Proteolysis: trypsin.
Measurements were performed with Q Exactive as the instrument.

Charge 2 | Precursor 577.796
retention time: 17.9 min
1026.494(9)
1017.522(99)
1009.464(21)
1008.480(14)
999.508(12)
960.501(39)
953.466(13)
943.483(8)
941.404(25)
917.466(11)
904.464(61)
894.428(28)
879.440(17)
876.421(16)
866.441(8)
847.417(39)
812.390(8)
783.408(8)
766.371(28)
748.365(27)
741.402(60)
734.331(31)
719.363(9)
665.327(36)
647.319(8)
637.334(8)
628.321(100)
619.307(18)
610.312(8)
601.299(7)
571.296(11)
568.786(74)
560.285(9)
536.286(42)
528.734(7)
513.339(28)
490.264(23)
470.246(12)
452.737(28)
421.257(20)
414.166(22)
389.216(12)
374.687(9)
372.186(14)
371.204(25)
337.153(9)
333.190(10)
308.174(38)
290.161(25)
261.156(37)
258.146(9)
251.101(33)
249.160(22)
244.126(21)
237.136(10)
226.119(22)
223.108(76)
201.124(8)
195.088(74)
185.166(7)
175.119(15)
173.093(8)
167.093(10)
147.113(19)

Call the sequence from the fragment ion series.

Precursor m/z 577.796 at 2+ works out to 1153.577 Da neutral mass.

y ions: C-terminus first, starting mass water plus a proton (19.018):
y1 147.113: +128.095 = K
y2 261.156: +114.043 = N
y3 389.216: +128.060 = Q
y4 490.264: +101.048 = T
y5 619.307: +129.043 = E
y6 734.331: +115.024 = D
y7 847.417: +113.086 = L/I
y8 960.501: +113.084 = L/I
y9 1017.522: +57.021 = G
What is left from the last y ion to MH+: 137.06 = H

Reading from the N-terminal end, the b series starts at a proton (1.007):
b2 195.088: +194.081 = a gap that may be G + H (this step gives no order)
b3 308.174: +113.086 = L/I
b4 421.257: +113.083 = L/I
b5 536.286: +115.029 = D
b6 665.327: +129.041 = E
b7 766.371: +101.044 = T
b8 894.428: +128.057 = Q
b9 1008.480: +114.052 = N
Going from the last b ion to the whole peptide (MH+ minus water): 128.09 = K

The peptide that matches is HGLLDETQNK, with a calculated mass of 1153.573 Da. These steps cannot tell L from I.

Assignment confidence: 99%
Fragment annotation:
- y1, 147.11
- y2, 261.16
- y3, 389.22
- y4, 490.26
- y5, 619.31
- y6, 734.33
- y7, 847.42
- y8, 960.50
- y9, 1017.52
- b2, 195.09
- b3, 308.17
- b4, 421.26
- b5, 536.29
- b6, 665.33
- b7, 766.37
- b8, 894.43
- b9, 1008.48
- y3-18, 371.20
- y3-17, 372.19
- y5-18, 601.30
- y8-17, 943.48
- y9-18, 999.51
- b3-18, 290.16
- b6-18, 647.32
- b7-18, 748.37
- b7-18^2, 374.69
- b8-18, 876.42
- a2, 167.09
- a6, 637.33
- a8, 866.44
- precursor-18^2, 568.79